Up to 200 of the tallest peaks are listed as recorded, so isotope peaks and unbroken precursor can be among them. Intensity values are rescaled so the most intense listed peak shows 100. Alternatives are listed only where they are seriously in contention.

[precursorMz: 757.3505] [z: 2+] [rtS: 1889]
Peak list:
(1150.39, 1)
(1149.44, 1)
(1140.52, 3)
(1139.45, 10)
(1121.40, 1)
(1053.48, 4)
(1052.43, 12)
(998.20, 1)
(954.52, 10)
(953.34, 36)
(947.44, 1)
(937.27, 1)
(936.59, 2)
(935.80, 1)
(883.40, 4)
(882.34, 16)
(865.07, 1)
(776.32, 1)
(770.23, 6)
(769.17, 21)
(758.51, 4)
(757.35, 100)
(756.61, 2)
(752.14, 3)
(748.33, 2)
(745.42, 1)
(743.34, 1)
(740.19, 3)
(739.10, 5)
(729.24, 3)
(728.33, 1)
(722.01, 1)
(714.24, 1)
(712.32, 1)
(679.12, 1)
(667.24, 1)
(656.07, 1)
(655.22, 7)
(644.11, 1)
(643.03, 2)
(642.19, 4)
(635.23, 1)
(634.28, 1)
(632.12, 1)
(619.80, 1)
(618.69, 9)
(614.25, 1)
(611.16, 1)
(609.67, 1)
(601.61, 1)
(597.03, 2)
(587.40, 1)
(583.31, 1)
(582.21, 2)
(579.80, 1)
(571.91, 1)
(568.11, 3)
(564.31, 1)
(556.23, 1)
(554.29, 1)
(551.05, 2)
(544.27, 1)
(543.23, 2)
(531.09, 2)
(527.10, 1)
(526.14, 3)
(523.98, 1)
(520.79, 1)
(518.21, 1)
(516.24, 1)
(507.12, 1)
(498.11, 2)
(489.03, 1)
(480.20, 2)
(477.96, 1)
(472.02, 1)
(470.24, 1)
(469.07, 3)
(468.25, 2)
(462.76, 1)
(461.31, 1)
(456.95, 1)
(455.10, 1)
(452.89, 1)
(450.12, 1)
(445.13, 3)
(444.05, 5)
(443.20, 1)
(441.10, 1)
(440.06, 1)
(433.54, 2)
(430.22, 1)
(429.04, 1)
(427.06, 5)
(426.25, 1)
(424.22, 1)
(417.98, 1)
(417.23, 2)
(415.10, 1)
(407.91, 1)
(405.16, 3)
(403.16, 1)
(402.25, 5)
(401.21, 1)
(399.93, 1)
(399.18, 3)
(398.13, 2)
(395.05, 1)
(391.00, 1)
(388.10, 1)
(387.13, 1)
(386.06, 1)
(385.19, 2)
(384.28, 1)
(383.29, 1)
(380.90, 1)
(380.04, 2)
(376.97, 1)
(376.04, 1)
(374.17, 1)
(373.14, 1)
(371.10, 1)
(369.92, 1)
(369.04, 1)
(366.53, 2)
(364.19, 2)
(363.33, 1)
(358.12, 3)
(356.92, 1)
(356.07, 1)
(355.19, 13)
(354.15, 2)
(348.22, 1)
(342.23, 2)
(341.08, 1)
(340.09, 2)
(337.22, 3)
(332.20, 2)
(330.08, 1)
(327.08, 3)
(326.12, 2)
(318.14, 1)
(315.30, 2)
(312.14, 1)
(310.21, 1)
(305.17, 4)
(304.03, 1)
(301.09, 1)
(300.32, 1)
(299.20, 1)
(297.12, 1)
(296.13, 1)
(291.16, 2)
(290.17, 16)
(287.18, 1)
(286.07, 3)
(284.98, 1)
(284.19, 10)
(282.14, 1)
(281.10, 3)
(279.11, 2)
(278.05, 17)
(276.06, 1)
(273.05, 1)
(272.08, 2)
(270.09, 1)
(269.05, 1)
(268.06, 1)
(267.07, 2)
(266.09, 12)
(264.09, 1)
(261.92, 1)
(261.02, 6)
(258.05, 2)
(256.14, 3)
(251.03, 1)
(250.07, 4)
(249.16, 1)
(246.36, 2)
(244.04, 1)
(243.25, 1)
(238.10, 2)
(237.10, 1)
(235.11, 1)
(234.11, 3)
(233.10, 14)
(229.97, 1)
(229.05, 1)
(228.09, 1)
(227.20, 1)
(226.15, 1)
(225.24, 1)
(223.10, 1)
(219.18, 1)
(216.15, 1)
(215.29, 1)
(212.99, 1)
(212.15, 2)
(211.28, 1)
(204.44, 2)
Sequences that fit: {"YNPSVAINSYDDR": "confident"}
PTMs: none
Calculated mass: 1512.6845 Da
Precursor mass error: +1.3 ppm
Bonds covered: 9 of 12
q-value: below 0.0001
Peak assignments: 250.07 (a2) | 261.02 (b2-NH3) | 278.05 (b2) | 290.17 (y2) | 358.12 (b3-NH3) | 405.16 (y3) | 444.05 (b4-H2O) | 543.23 (b5-H2O) | 614.25 (b6-H2O) | 618.69 (y11++) | 655.22 (y5) | 656.07 (y5 isotope) | 728.33 (b7-NH3) | 745.42 (b7) | 752.14 (y6-NH3) | 769.17 (y6) | 770.23 (y6 isotope) | 882.34 (y7) | 883.40 (y7 isotope) | 953.34 (y8) | 954.52 (y8 isotope) | 1052.43 (y9) | 1053.48 (y9 isotope) | 1139.45 (y10) | 1140.52 (y10 isotope)

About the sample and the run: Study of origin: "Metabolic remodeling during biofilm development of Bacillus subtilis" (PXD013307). This sample is of Bacillus subtilis subsp. subtilis NCIB 3610 = ATCC 6051 = DSM 10 origin. Conditions of this sample: strain: NCIB 3610; material: pellicle biofilm cells; time: 28 h. The protein sample was treated with trypsin for digestion. Precursors were fragmented using HCD. Fragment tolerance: 0.5 m/z.